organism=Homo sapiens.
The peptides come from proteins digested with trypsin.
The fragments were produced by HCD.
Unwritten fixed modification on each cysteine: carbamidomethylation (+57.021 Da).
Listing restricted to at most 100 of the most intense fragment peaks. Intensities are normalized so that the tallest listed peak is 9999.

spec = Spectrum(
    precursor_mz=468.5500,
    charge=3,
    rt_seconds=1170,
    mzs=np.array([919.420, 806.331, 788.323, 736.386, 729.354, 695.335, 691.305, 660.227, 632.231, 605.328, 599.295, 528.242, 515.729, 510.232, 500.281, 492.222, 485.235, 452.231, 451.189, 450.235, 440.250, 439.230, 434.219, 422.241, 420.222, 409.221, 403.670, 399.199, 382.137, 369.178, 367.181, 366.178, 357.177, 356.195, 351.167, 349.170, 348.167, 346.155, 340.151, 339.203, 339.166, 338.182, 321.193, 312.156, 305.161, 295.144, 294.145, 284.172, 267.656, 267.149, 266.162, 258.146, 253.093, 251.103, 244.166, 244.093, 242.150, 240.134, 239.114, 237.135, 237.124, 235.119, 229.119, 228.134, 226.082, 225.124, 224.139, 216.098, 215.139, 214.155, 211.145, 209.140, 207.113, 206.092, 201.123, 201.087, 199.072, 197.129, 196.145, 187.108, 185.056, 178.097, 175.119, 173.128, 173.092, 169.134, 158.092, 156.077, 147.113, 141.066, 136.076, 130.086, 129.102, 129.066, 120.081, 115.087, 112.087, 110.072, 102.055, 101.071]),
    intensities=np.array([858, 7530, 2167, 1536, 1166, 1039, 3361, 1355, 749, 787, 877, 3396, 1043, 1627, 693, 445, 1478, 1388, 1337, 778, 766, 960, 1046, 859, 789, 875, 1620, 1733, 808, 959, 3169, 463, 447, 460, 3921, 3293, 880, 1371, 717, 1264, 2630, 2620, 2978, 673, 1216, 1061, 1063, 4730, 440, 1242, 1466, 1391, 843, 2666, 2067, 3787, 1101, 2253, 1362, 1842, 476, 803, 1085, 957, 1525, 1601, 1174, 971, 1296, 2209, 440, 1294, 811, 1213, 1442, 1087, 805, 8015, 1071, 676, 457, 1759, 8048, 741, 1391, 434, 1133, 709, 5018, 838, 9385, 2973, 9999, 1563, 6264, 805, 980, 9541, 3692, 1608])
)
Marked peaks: 101.07 is a1; 102.06 is immonium E; 110.07 is immonium H; 129.10 is y1-H2O; 130.09 is y1-NH3; 136.08 is immonium Y; 147.11 is y1; 214.16 is a2; 224.14 is b2-H2O; 225.12 is b2-NH3; 242.15 is b2; 266.16 is y2-H2O; 284.17 is y2; 338.18 is b3-H2O; 339.17 is b3-NH3; 346.16 is y5^2+; 356.20 is b3; 357.18 is LNE internal; 382.14 is EDH internal; 399.20 is y3; 403.67 is y6^2+; 485.24 is b4; 510.23 is y4-H2O; 515.73 is y8-H2O^2+; 528.24 is y4; 691.31 is y5; 695.34 is b6-H2O; 788.32 is y6-H2O; 806.33 is y6; 919.42 is y7
Proposed peptide: QLNEIN[Deamidated]YEDHK
Est. probability: 90%
Runners-up: none found
Molecular formula: C60H90N16O23; Precursor error: -5.9 ppm; Neutral mass: 1402.628 Da; Order not shown by the fragments: Q1-L2